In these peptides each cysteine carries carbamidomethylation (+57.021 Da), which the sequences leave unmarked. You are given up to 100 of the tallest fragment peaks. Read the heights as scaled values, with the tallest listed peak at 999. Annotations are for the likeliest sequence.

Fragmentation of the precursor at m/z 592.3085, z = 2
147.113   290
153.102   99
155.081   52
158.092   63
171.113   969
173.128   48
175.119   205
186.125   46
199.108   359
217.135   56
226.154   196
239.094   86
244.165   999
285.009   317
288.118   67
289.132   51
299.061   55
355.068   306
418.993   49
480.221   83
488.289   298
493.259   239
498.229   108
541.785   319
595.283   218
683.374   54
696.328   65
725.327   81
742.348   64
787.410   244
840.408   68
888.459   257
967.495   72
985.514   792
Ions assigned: 244.165: y2; 171.113: a2; 985.514: y9; 199.108: b2; 541.785: y10^2+; 488.289: y4; 147.113: y1; 888.459: y8; 787.410: y7; 493.259: y9^2+; 595.283: internal PPTGNQ; 226.154: y2-18; 498.229: internal PTGNQ; 967.495: y9-18; 696.328: b7
Ranking: {"TPPTGNQPFPK": "near certain"}
Mods: none
Formula: C54H82N14O16
Monoisotopic mass: 1182.6033 Da
Precursor error: -0.7 ppm
Matched intensity: 75%
Cleavages seen: 7 of 10
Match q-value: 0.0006
Protein: Clathrin heavy chain (CLTC, A0A3Q2GYQ4)
Position in protein: 235-245
Neutral mass: 1182.602 Da

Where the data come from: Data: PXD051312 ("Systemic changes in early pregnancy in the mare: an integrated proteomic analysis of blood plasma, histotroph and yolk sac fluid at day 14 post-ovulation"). In terms of species, the sample is from Equus caballus. The peptides result from digestion with trypsin. Fragment ions were generated by HCD.